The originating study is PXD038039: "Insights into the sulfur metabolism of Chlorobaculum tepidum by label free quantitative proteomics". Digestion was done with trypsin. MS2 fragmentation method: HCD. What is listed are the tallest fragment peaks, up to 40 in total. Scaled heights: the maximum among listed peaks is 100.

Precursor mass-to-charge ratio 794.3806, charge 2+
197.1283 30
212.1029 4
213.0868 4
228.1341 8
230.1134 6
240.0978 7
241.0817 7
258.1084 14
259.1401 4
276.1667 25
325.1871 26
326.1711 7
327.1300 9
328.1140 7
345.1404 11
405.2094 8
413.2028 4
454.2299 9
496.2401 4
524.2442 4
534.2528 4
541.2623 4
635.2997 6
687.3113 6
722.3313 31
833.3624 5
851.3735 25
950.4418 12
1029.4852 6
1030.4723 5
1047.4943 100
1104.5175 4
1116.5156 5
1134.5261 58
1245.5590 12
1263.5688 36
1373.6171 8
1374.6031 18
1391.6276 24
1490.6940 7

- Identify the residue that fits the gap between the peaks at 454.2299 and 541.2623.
  The gap is 87.0324, which matches serine (S), residue mass 87.0320.

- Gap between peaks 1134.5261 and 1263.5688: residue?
  The residue matching the gap of 129.0427 is glutamate (E), residue mass 129.0426.

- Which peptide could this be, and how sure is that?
  PVQESPVESTEETR
Confidence: 0.99

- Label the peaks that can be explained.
  y2 (276.1667) | y3 (405.2094) | y4 (534.2528) | y5 (635.2997) | y6 (722.3313) | y7 (851.3735) | y8 (950.4418) | y9 (1047.4943) | y10 (1134.5261) | y11 (1263.5688) | y12 (1391.6276) | y13 (1490.6940) | b2 (197.1283) | b3 (325.1871) | b4 (454.2299) | b5 (541.2623) | y2-NH3 (259.1401) | y7-H2O (833.3624) | y9-H2O (1029.4852) | y9-NH3 (1030.4723) | y10-H2O (1116.5156) | y11-H2O (1245.5590) | y12-H2O (1373.6171) | y12-NH3 (1374.6031) | y12-H2O++ (687.3113) | int(VQ) (228.1341) | int(QE-CO) (230.1134) | int(QE-H2O) (240.0978) | int(QE) (258.1084) | int(PVE) (326.1711) | int(QES-H2O) (327.1300) | int(QES) (345.1404) | int(ESPV) (413.2028)

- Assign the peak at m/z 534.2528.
  The signal at m/z 534.2528 is annotated y4: the last 4 residues (EETR), charge 1+.

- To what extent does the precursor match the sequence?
  The computed m/z is 794.3785; the error is therefore +2.7 ppm.

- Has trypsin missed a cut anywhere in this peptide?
  No missed cleavages.

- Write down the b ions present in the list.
  b2, b3, b4 and b5.